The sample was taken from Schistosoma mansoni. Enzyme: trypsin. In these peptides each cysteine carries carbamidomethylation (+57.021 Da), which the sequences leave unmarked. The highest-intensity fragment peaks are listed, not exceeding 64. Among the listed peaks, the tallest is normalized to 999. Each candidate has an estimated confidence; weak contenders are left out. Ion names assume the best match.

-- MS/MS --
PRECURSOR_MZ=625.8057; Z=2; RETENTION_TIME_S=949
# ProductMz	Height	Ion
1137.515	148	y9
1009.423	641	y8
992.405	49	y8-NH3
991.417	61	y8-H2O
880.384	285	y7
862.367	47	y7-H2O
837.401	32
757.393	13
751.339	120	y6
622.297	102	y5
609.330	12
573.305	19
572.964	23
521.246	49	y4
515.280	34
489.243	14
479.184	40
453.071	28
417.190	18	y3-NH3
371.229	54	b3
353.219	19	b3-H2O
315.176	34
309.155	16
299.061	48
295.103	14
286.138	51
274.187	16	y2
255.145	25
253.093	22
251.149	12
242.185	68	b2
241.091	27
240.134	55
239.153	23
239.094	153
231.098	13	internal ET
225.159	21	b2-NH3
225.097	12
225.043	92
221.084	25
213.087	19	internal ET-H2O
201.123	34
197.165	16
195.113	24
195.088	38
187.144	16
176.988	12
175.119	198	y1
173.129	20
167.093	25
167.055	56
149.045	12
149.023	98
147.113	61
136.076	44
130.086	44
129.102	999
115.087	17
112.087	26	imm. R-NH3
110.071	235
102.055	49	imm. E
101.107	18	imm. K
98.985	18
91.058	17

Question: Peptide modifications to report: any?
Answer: No reportable modification.

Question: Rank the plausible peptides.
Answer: LKEEETSCVR
Confidence in the match: confident

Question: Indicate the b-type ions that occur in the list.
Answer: b2 and b3.

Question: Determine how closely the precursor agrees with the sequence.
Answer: The calculated m/z is 625.8059, so the error is -0.3 ppm.